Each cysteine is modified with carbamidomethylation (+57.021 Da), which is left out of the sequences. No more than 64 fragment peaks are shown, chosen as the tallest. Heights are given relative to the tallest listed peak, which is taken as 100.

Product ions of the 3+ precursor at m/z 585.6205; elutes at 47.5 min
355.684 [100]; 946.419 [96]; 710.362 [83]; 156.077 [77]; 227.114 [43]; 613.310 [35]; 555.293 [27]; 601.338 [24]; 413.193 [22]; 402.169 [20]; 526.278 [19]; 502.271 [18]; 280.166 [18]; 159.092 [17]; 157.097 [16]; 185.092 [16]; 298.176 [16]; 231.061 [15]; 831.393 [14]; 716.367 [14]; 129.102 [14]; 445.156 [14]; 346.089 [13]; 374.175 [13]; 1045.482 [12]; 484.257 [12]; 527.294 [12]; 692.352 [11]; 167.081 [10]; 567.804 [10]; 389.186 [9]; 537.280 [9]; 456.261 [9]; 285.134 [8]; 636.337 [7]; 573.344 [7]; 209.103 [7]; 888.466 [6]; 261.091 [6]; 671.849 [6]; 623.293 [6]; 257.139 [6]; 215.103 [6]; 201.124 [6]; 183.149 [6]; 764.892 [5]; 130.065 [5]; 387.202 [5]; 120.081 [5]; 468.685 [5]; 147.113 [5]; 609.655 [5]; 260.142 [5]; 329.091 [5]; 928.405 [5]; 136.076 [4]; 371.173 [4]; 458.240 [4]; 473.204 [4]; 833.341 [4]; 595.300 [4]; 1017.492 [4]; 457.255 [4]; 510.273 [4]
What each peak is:
  156.077 y1+ +H
  227.114 y2+ +A
  413.193 y3+ +W
  526.278 y4+ +L
  613.310 y5+ +S
  710.362 y6+ +P
  355.684 y6++
  260.142 b2+ +KM
  389.186 b3+ +E
  502.271 b4+ +I
  601.338 b5+ +V
  716.367 b6+ +D
  831.393 b7+ +D
  946.419 b8+ +D
  1045.482 b9+ +V
  209.103 y2-H2O+
  595.300 y5-H2O+
  692.352 y6-H2O+
  371.173 b3-H2O+
  484.257 b4-H2O+
  928.405 b8-H2O+
  573.344 a5+
  1017.492 a9+
  157.097 internal-PS-CO
  167.081 internal-PS-H2O
  185.092 internal-PS
  201.124 internal-SL
  215.103 internal-VD
  231.061 internal-DD
  261.091 internal-ME
  280.166 internal-PSL-H2O
  298.176 internal-PSL
  346.089 internal-DDD
  374.175 internal-MEI
  387.202 internal-SLW
  445.156 internal-VDDD
  458.240 internal-SLWA
  555.293 internal-PSLWA
  159.092 imm. W
Interpretation: KMEIVDDDVPSLWAH, 99%
Precursor error: +2.9 ppm; Backbone bonds with an ion: 13 of 14; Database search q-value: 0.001; Source protein: Beta-crystallin B3 (CRYBB3, P19141); Position in protein: 128-142; Neutral mass: 1753.840 Da

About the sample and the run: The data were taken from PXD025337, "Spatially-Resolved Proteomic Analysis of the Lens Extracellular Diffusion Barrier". This sample is of Bos taurus origin. Protease for the digest: trypsin. The measurements used Q Exactive Plus as the mass spectrometer and HCD for fragmentation.